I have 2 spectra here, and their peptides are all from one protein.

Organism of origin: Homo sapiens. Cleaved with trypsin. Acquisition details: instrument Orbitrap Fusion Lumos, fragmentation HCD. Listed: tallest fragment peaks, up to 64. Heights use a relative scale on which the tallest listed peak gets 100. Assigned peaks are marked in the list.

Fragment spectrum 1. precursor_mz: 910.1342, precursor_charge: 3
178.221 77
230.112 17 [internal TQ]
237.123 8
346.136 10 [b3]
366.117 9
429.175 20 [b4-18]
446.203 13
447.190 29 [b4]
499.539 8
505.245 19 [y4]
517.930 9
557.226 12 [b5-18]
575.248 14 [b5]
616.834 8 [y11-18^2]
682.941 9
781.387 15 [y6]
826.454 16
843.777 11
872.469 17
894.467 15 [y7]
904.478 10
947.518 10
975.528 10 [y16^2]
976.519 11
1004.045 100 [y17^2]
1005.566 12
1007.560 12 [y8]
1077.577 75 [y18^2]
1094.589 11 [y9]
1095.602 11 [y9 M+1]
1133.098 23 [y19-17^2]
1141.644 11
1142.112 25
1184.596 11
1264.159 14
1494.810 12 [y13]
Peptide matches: {"[-17.0265]-QAYTQFGGK[+114.0429]RPFGVSLLYIGWDK": "99%"}

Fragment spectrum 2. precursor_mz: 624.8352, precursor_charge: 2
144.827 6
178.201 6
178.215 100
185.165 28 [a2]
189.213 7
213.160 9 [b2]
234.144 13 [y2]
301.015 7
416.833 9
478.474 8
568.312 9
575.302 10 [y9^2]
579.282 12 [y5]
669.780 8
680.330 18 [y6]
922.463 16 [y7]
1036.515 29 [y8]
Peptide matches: {"VLNK[+114.0429]TMDVSK": "99%"}

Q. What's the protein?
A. Proteasome subunit alpha type-4 (PSMA4, P25789).

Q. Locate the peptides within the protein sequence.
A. QAYTQFGGKRPFGVSLLYIGWDK (119-141), VLNKTMDVSK (196-205).

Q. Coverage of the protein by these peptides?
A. 13% of the sequence (33 out of 261 residues).